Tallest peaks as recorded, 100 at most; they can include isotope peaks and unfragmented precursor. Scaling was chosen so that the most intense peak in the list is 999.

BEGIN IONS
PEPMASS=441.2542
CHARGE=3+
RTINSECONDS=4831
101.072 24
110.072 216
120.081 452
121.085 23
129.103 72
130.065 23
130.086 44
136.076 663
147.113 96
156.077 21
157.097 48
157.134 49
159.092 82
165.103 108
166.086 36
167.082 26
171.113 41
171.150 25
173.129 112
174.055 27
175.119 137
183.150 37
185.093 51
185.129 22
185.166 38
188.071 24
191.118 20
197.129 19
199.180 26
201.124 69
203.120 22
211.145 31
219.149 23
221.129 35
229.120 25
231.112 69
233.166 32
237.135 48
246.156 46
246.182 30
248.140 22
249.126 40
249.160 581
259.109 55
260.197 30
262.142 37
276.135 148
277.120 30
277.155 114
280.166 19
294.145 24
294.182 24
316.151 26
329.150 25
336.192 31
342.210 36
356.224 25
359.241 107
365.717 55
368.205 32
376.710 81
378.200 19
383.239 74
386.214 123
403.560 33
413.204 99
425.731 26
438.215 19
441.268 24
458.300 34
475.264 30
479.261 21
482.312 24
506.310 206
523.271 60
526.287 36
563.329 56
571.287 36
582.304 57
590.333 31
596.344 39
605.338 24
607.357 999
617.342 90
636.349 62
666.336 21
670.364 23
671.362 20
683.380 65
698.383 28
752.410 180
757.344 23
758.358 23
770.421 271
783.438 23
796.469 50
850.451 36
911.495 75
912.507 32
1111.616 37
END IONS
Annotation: 110.07 H immonium, 147.11 y1, 911.50 y8, 383.24 y3, 129.10 y1-H2O, 683.38 y6, 796.47 y7, 130.09 y1-NH3, 596.34 y5, 183.15 a2, 1111.62 y10, 526.29 b5, 403.56 y11+++, 211.15 b2, 246.18 y2, 482.31 y4, 280.17 b3-H2O
Matches:
* IPSLDLSNVHVK | good, 90%
PTMs: none; Elemental formula: C59H100N16O18; Theoretical neutral mass: 1320.7402 Da; Error: +0.5 ppm; Share of listed intensity explained: 13%; Cleavages seen: 10 of 11; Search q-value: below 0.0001; Precursor neutral mass: 1320.741 Da; Residues the ladder does not order: S3-L4

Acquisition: Proteins were proteolysed with trypsin. The technique used to fragment the peptides was HCD.